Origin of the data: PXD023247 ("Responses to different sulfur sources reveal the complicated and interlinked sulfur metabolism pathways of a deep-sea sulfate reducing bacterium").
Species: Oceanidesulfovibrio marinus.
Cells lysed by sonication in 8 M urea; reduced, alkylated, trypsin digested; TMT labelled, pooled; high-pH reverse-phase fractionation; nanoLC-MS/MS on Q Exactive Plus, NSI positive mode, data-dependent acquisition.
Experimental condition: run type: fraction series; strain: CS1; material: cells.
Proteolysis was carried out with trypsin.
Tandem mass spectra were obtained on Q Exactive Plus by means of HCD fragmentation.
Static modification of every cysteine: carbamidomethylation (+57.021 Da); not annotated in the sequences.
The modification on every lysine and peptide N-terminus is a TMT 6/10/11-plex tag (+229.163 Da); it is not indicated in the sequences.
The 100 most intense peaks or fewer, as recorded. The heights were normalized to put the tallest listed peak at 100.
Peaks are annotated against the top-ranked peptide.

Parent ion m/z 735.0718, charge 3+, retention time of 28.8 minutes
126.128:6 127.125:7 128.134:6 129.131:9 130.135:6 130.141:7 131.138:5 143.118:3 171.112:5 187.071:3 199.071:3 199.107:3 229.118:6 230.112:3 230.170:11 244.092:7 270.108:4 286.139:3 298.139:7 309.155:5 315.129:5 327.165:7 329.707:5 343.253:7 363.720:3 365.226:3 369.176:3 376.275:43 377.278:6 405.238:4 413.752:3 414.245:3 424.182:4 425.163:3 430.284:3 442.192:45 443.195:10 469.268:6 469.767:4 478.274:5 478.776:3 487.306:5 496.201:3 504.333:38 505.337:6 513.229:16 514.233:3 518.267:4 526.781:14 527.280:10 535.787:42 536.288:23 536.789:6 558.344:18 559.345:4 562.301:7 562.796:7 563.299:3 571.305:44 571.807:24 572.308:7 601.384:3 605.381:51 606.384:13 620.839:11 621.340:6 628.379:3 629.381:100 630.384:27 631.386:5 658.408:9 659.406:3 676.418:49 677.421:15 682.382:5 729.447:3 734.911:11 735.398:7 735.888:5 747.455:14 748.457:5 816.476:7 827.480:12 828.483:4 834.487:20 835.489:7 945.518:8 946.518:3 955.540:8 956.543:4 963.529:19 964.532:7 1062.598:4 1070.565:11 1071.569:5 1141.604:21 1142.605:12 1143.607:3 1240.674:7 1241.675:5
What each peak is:
reporter ion: 126.128
reporter ion: 127.125
reporter ion: 128.134
reporter ion: 129.131
reporter ion: 130.135
reporter ion: 130.141
reporter ion: 131.138
int(AV-CO): 143.118
int(AV): 171.112
int(DA): 187.071
int(PT): 199.107
int(VE): 229.118
int(TQ): 230.112
cleaved tag: 230.170
int(QD): 244.092
int(DAV): 286.139
int(PTQ-H2O): 309.155
int(QDA): 315.129
int(PTQ): 327.165
y4-H2O 2+: 329.707
b1: 343.253
y5-H2O 2+: 365.226
y1: 376.275
y1 isotope: 377.278
b2: 430.284
int(PTQD): 442.192
int(PTQD) isotope: 443.195
y2-NH3: 487.306
y2: 504.333
y2 isotope: 505.337
int(PTQDA): 513.229
int(PTQDA) isotope: 514.233
b3: 558.344
b3 isotope: 559.345
a4: 601.384
y3: 605.381
y3 isotope: 606.384
b4: 629.381
b4 isotope: 630.384
b4 2nd isotope: 631.386
y4-H2O: 658.408
y4-H2O isotope: 659.406
y4: 676.418
y4 isotope: 677.421
y5-H2O: 729.447
y5: 747.455
y5 isotope: 748.457
y6-H2O: 816.476
b6: 827.480
b6 isotope: 828.483
y6: 834.487
y6 isotope: 835.489
y7-H2O: 945.518
y7-H2O isotope: 946.518
b7: 955.540
b7 isotope: 956.543
y7: 963.529
y7 isotope: 964.532
y8: 1062.598
b8: 1070.565
b8 isotope: 1071.569
b9: 1141.604
b9 isotope: 1142.605
b9 2nd isotope: 1143.607
b10: 1240.674
b10 isotope: 1241.675
Possible peptides:
  ISQAPTQDAVESAATQK [99%]
Modified residues: only the fixed ones
Mass error: +1.7 ppm
Share of listed intensity explained: 72%
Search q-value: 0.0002